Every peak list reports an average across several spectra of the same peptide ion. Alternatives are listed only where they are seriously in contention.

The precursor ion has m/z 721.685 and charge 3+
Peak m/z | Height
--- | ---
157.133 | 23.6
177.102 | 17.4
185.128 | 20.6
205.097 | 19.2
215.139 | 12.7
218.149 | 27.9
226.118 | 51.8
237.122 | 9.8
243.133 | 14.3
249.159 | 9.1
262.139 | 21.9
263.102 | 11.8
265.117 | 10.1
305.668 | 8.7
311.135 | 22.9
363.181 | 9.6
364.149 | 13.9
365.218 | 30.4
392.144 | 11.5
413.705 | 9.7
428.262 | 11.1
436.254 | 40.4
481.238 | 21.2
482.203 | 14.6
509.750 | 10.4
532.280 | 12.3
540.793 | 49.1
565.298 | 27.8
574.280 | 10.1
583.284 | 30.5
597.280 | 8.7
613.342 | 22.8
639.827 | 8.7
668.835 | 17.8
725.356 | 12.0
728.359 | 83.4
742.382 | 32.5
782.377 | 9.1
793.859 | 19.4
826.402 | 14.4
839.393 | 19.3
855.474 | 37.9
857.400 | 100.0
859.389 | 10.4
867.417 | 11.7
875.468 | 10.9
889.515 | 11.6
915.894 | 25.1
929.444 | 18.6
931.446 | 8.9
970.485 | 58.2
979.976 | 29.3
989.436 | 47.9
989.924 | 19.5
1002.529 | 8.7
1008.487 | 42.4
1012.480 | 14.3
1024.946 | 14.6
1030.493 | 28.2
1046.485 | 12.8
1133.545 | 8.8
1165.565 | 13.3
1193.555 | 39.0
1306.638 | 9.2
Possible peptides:
* FGPQLRN(+0.98)DTYLEYEAFAK, probability 50%
* FGPQIRN(+0.98)DTYLEYEAFAK, probability 25%
* FGPQ(+0.98)LRNDTYLEYEAFAK, probability 20%
Fragment ions (best match): a2 at 177.102, b2 at 205.097, internal LE-CO at 215.139, y2 at 218.149, internal PQ at 226.118, internal TY-CO at 237.122, internal LE at 243.133, internal TY at 265.117, internal YEA at 364.149, y3 at 365.218, y4 at 436.254, y5 at 565.298, b10++ at 597.280, internal PQLRN(+0.98)D at 725.356, y6 at 728.359, y7-H2O at 839.393, y7 at 857.400, y14++ at 867.417, b8 at 929.444, y15++ at 931.446, y8 at 970.485, y16++ at 979.976, y17++ at 1008.487, b9-H2O at 1012.480, b9 at 1030.493, y9 at 1133.545, a10 at 1165.565, b10 at 1193.555, b11 at 1306.638

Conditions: Organism: Escherichia coli. Fragmentation = HCD.